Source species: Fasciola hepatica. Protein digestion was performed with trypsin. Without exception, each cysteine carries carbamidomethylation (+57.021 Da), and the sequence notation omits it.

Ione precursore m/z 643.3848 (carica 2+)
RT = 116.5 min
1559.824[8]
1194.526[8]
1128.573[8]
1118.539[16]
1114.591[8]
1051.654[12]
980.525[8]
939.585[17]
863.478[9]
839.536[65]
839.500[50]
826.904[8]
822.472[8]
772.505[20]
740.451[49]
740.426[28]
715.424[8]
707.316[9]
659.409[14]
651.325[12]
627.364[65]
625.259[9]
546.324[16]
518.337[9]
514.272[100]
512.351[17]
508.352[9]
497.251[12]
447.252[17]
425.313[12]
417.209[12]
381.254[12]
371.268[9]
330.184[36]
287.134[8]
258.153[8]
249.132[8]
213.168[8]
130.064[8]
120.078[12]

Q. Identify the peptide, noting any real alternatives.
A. {"FSLVVLLPNQR": 0.99}

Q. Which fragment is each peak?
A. 120.078 immonium F; 330.184 b3-18; 425.313 internal LVVL; 447.252 b4; 497.251 y4-17; 514.272 y4; 546.324 b5; 627.364 y5; 659.409 b6; 740.451 y6; 772.505 b7; 822.472 y7-17; 839.500 y7; 1051.654 y9

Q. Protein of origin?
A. Serpin 4 (A0A7D6A0T7), residues 255 to 265; the same sequence is also encoded elsewhere (other genes: 1).